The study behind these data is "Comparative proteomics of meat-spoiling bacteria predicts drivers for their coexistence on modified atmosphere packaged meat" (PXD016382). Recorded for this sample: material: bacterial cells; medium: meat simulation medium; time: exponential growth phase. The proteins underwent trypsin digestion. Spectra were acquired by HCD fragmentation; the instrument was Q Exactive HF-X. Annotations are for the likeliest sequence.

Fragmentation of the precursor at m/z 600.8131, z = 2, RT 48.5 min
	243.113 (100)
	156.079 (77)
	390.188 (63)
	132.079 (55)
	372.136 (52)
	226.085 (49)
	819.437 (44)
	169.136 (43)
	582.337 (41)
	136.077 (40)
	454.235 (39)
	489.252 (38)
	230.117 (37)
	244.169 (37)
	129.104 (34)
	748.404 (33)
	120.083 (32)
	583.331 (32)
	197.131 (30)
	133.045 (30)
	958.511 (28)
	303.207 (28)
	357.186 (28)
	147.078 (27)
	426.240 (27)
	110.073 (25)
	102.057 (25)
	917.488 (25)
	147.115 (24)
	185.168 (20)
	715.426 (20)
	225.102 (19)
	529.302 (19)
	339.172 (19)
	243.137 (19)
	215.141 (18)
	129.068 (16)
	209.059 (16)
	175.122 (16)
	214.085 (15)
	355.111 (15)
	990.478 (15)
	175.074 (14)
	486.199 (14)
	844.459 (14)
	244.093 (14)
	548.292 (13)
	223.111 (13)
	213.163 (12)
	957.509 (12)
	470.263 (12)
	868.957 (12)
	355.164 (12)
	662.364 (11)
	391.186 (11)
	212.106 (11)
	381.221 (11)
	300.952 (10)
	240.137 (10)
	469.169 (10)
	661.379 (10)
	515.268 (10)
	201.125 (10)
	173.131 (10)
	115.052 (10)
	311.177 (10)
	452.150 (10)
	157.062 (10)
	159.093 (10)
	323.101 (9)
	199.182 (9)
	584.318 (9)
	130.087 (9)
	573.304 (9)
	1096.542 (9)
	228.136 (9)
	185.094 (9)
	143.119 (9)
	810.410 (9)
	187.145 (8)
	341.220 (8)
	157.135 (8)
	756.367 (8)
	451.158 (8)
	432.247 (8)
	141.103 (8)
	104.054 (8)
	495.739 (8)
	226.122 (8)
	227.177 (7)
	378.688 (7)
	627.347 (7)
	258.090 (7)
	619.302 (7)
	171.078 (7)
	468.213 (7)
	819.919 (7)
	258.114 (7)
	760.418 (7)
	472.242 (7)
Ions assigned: 156.079 (y1); 390.188 (y3); 489.252 (y4); 715.426 (y6); 844.459 (y7); 243.113 (b2); 486.199 (b4); 958.511 (b8); 225.102 (b2-H2O); 226.085 (b2-NH3); 469.169 (b4-NH3); 102.057 (imm(E)); 110.073 (imm(H)); 120.083 (imm(F))
Candidates:
1. NQNEILVFSH (secure, 99%)
Modified residues: none
Error: +15.1 ppm
Share of listed intensity explained: 27%
Source protein: Lysine decarboxylase (CKN69_07390, A0A7Z8CZQ2)
Stretches of unproven order: N1-Q2